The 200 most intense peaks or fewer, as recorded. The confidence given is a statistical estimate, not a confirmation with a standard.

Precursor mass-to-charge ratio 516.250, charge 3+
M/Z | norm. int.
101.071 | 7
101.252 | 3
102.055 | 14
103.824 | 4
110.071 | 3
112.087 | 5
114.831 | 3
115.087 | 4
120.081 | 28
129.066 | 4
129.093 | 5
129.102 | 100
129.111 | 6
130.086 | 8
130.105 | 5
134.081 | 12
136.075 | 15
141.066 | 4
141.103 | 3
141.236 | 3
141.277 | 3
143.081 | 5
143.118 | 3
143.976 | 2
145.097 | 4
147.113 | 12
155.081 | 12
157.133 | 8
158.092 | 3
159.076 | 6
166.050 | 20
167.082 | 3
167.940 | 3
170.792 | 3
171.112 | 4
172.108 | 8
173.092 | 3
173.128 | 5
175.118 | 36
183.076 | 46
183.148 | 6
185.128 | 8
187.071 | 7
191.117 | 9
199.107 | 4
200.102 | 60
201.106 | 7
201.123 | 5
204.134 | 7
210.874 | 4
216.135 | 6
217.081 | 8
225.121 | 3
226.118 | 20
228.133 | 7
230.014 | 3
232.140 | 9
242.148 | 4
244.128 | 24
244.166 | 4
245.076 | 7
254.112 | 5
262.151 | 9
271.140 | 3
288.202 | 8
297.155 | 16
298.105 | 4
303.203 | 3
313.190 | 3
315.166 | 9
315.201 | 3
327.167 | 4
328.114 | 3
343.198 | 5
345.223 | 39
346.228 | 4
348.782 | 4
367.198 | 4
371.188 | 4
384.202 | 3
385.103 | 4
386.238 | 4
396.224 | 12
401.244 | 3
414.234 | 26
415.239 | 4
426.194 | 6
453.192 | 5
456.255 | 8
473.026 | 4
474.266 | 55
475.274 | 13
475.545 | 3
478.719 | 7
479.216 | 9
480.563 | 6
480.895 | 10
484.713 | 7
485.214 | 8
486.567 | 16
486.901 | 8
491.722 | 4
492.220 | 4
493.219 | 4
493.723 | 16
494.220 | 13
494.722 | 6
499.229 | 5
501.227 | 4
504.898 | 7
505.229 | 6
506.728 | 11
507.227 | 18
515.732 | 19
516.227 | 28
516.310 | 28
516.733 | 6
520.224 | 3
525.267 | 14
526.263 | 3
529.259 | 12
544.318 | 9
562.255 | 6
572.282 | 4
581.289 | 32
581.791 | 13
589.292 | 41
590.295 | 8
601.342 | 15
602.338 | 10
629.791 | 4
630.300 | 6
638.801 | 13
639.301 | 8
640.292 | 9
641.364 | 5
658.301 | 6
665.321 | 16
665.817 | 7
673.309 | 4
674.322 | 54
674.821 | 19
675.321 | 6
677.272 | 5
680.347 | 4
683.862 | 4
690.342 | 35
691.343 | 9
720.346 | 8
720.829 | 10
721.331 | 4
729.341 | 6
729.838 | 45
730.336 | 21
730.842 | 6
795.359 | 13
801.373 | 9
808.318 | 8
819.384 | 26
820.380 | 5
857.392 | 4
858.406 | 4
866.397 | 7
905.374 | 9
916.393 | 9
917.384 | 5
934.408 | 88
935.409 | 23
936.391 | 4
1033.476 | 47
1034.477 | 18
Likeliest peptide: AQADKVDETDEGLR
Confidence: 0.99
Share of listed intensity explained: 53%
Bonds covered: 12 of 13
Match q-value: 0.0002
Residues the ladder does not order: A1-Q2
Labelled peaks: imm. Q 101.071 | imm. E 102.055 | imm. R-NH3 112.087 | imm. R 129.111 | int. GL-CO 143.118 | y1-NH3 158.092 | int. AD-CO 159.076 | int. GL 171.112 | a2 172.108 | y1 175.118 | b2-NH3 183.076 | int. AD 187.071 | b2 200.102 | b2 isotope 201.106 | int. DK-CO 216.135 | int. TD 217.081 | int. DK 244.128 | int. DE 245.076 | b3-NH3 254.112 | b3 271.140 | y2 288.202 | int. ADK 315.166 | int. DKV 343.198 | y3 345.223 | y3 isotope 346.228 | int. ADKV 414.234 | int. ADKV isotope 415.239 | y4-H2O 456.255 | y4 474.266 | y4 isotope 475.274 | y10-H2O(2+) 572.282 | y10(2+) 581.289 | y10(2+) isotope 581.791 | y5 589.292 | y5 isotope 590.295 | y11-H2O(2+) 629.791 | y11(2+) 638.801 | y11(2+) isotope 639.301 | y12-H2O(2+) 665.321 | y12-H2O(2+) isotope 665.817 | y6-NH3 673.309 | y12(2+) 674.322 | y12(2+) isotope 674.821 | y12(2+) 2nd isotope 675.321 | y6 690.342 | y6 isotope 691.343 | y13-H2O(2+) 729.341 | y13-NH3(2+) 729.838 | y13-NH3(2+) isotope 730.336 | y13-NH3(2+) 2nd isotope 730.842 | y7-H2O 801.373 | y7 819.384 | b8 857.392 | y8-H2O 916.393 | y8-NH3 917.384 | y8 934.408 | y8 isotope 935.409 | y9 1033.476 | y9 isotope 1034.477

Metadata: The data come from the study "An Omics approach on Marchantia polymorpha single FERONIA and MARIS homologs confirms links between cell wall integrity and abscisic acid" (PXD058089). The sample is from Marchantia polymorpha. Recorded for this sample: run type: fraction series; material: thallus with rhizoids; pooled conditions: Tak-1, Tak-2, Mpfer-1, Mpmri-1; extract: strong cation exchange fractionation; fraction: SCX fraction 5. Proteolytic enzyme: trypsin. MS instrument: Q Exactive Plus | fragmentation: HCD.